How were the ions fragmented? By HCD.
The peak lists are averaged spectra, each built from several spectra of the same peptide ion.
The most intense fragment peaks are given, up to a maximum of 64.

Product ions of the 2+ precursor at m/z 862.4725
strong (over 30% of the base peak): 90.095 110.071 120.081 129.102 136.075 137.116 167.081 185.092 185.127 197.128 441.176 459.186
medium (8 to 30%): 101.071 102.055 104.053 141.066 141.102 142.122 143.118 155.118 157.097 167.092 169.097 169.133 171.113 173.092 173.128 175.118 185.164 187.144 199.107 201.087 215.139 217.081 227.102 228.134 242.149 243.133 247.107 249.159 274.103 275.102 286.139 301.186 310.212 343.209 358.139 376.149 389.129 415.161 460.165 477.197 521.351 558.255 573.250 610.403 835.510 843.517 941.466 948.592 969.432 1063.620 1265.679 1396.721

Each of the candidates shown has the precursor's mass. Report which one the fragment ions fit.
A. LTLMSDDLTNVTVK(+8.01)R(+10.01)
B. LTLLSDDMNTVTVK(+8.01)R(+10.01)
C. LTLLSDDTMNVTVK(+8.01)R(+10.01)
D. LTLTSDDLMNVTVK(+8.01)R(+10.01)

Choice A, LTLMSDDLTNVTVK(+8.01)R(+10.01).

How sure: secure
Peak labels:
  104.05 imm. M
  185.13 y1
  187.14 a2
  197.13 b2-H2O
  215.14 b2
  310.21 b3-H2O
  521.35 y4
  835.51 y7
  948.59 y8
  1063.62 y9
  1265.68 y11
  1396.72 y12